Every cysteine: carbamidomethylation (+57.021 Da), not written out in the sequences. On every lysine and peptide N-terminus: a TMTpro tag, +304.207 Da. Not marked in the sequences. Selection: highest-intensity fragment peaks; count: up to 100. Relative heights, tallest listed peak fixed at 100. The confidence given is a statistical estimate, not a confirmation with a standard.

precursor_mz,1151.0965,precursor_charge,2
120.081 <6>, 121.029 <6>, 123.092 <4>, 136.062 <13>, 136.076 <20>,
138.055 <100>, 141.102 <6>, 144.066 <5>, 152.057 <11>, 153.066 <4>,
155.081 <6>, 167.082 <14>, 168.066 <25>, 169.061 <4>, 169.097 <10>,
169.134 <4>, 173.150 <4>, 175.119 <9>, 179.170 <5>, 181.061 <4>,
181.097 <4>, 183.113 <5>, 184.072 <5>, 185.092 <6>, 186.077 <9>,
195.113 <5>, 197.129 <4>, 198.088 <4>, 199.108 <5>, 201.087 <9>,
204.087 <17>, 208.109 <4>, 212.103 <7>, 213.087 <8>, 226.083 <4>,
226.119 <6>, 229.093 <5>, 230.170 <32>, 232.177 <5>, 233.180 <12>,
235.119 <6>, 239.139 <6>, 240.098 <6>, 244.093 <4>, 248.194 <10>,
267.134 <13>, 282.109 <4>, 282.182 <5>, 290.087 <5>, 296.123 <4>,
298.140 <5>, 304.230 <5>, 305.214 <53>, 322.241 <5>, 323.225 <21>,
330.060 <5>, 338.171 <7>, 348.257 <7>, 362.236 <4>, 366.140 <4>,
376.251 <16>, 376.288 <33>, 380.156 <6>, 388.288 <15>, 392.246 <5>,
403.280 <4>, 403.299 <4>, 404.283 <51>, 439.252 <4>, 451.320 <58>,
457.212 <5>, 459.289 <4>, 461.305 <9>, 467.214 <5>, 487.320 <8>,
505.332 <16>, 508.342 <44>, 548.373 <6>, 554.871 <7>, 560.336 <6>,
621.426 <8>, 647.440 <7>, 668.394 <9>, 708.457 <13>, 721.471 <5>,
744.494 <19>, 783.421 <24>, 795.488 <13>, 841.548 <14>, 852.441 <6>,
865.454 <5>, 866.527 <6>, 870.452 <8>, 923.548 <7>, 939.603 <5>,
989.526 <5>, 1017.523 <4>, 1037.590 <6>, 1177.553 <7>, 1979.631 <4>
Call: VTYDSFCSNGASSIGK - probable, 90%
PTMs: only the fixed ones; Matched intensity: 38%; Bonds covered: 15 of 15; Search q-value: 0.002; Source protein: Integrin beta-2 (Itgb2, P11835); Protein's organism: Mus musculus; Precursor neutral mass: 2300.178 Da
Ions assigned:
120.081 → imm(F)
136.076 → imm(Y)
305.214 → whole tag
376.288 → a1
404.283 → b1
451.320 → y1
487.320 → b2-H2O
505.332 → b2
508.342 → y2
621.426 → y3
668.394 → b3
708.457 → y4
783.421 → b4
795.488 → y5
852.441 → b5-H2O
866.527 → y6
870.452 → b5
923.548 → y7
989.526 → a6
1017.523 → b6
1037.590 → y8
1177.553 → b7

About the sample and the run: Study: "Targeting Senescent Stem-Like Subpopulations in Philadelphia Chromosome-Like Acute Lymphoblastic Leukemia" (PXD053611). The sample was sourced from Mus musculus. The study looks for mechanisms of therapeutic escape in CRLF2-rearranged Ph-like acute lymphoblastic leukemia patient-derived xenografts treated in vivo with the JAK inhibitor ruxolitinib. Leukemia cells harvested at five treatment timepoints from two xenograft models were combined in one TMT16 phosphoproteomics pool. The pool was fractionated, and each run is one fraction. Digestion of the proteins employed trypsin. Instrument: Q Exactive HF, HCD.